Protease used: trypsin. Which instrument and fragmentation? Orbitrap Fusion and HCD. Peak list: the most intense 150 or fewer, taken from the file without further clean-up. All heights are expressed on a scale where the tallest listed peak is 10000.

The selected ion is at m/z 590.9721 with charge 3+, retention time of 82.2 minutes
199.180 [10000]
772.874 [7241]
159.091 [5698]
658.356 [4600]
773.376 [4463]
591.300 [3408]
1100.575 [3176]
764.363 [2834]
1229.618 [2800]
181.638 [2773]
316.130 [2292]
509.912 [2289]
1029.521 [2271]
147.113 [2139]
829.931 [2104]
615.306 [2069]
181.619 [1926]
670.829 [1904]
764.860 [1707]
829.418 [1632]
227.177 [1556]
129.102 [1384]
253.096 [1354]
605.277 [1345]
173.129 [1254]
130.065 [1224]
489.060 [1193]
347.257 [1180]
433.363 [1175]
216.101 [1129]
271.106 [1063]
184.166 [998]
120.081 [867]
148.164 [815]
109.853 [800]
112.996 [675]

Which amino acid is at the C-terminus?
Lysine, i.e. K.

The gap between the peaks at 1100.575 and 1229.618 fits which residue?
A gap of 129.043 fits glutamate (E), residue mass 129.043.

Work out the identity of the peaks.
y1 (147.113), y5 (658.356), y8 (1029.521), y9 (1100.575), y10 (1229.618), y10++ (615.306), y12++ (772.874), y13++ (829.418), b2 (227.177), y1-H2O (129.102), y11-H2O++ (670.829), y12-NH3++ (764.363), a2 (199.180), int(WE) (316.130), W immonium (159.091), y12-NH3++ 13C (764.860), y12++ 13C (773.376)

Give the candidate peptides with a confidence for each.
LLWEEAENKPEWVK, very high

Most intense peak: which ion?
The ion a2 gives the peak at m/z 199.180; it corresponds to the first 2 residues (LL), charge 1+, minus CO.

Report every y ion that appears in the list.
y1, y5, y8, y9, y10, y12 and y13.

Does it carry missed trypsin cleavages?
None present.

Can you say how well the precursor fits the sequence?
The calculated m/z equals 590.9736; accordingly, the error equals -2.5 ppm.